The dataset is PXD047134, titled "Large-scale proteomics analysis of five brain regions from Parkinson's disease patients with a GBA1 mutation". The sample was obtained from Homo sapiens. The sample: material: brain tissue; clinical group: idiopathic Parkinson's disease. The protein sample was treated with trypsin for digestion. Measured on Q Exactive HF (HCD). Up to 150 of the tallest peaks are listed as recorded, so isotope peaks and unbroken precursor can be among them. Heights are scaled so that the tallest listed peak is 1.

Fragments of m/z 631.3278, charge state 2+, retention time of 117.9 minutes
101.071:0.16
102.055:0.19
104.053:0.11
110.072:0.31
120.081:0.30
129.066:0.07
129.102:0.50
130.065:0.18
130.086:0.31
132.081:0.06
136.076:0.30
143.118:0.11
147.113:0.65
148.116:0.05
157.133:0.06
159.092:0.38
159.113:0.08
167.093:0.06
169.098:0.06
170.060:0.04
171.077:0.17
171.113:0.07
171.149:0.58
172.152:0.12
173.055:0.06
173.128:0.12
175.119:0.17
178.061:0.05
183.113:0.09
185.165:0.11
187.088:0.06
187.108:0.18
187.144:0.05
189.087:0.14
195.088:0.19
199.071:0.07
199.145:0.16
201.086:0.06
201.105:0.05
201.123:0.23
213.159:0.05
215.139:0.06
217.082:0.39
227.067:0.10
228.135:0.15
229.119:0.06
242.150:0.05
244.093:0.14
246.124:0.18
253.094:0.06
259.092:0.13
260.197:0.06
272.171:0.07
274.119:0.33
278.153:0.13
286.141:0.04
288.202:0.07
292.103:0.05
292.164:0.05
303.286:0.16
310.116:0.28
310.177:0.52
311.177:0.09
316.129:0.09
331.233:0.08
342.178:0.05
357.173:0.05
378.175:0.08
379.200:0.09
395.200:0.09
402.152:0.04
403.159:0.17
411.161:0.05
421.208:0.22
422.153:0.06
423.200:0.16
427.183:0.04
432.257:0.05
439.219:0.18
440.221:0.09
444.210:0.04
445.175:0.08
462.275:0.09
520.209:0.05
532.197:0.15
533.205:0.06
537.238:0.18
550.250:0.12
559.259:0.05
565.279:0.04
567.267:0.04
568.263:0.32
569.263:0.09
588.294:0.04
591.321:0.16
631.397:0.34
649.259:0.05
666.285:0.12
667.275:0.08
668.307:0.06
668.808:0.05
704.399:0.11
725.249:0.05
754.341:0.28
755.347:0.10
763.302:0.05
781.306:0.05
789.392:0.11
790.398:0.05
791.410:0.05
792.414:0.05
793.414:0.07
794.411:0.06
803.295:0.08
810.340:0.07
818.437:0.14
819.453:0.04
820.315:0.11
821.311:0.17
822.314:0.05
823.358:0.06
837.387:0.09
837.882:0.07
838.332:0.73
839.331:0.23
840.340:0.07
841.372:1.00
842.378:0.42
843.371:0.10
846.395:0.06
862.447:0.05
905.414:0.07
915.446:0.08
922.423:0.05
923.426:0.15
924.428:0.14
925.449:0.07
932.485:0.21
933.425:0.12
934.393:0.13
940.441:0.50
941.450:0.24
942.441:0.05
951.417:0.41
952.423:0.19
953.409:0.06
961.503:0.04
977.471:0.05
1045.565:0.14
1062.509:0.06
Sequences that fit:
1. TDLNNLEMAIK (confident)
Molecular formula: C53H92N14O19S
Monoisotopic mass: 1260.6384 Da
Mass error: +2.1 ppm
Matched intensity: 17%
Protein: Oxidation resistance protein 1 (OXR1, Q8N573)
Position in protein: 413-423
Species: Homo sapiens
Observed mass: 1260.641 Da
Marked peaks: 147.113 [y1] | 260.197 [y2] | 331.233 [y3] | 462.275 [y4] | 591.321 [y5] | 704.399 [y6] | 818.437 [y7] | 932.485 [y8] | 1045.565 [y9] | 217.082 [b2] | 444.210 [b4] | 129.102 [y1-H2O] | 130.086 [y1-NH3] | 199.071 [b2-H2O] | 427.183 [b4-NH3] | 189.087 [a2] | 102.055 [immonium E] | 104.053 [immonium M] | 148.116 [y1 isotope]
Another precursor seems to contribute: GHDLNEDGLVSWEEYK, 3+, precursor 630.96. Ions: 195.088 [b2] | 310.116 [b3] | 310.177 [y2] | 423.200 [b4] | 439.219 [y3] | 537.238 [b5] | 568.263 [y4] | 666.285 [b6] | 754.341 [y5] | 781.306 [b7] | 838.332 [b8] | 841.372 [y6] | 940.441 [y7] | 951.417 [b9]